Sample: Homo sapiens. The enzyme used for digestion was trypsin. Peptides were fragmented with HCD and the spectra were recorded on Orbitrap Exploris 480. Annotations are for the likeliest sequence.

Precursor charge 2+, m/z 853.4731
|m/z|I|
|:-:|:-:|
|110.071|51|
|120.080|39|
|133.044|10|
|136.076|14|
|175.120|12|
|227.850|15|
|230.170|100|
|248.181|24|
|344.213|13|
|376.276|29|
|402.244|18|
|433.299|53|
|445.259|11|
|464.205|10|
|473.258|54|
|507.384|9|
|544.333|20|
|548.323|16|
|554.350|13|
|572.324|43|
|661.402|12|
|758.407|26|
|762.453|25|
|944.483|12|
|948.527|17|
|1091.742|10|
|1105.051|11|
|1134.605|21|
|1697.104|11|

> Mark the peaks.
[(230.170, "cleaved tag"), (344.213, "b1"), (376.276, "y1"), (433.299, "y2"), (445.259, "a2"), (473.258, "b2"), (544.333, "a3"), (548.323, "y3"), (572.324, "b3"), (661.402, "y4"), (758.407, "b4"), (762.453, "y5"), (944.483, "b5"), (948.527, "y6"), (1134.605, "y7")]

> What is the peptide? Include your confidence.
[+229.1629]-NEVWWTIDGK[+229.1629]
ID confidence: secure

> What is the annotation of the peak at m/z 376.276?
At m/z 376.276 the ion is y1, which denotes the last residue (K), charge 1+.

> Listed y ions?
y1, y2, y3, y4, y5, y6 and y7.

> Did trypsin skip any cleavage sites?
Count: 0.